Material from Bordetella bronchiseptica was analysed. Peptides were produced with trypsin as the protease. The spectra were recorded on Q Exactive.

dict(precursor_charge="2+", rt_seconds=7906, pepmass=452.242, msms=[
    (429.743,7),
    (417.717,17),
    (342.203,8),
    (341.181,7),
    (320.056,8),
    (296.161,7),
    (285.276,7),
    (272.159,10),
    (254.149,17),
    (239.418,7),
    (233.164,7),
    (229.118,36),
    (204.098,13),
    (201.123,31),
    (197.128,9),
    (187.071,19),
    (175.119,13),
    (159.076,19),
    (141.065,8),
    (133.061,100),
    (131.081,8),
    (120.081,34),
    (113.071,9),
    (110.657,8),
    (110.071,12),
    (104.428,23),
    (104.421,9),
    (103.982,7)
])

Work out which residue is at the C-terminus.
Asparagine (N)

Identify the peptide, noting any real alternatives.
{"VEIASLSAN": "95%"}

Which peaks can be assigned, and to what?
133.061 [y1], 229.118 [b2], 201.123 [a2], 159.076 [int AS], 187.071 [y2-NH3], 254.149 [int IAS-H2O], 204.098 [y2], 272.159 [int IAS], 131.081 [int AS-CO], 141.065 [int AS-H2O], 342.203 [b3]

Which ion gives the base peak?
You are looking at y1 at m/z 133.061, which corresponds to the last residue (N), charge 1+.

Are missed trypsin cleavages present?
Missed cleavages: none.

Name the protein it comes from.
Large ribosomal subunit protein uL1 (rplA, Q7WRE2), residues 224 to 232.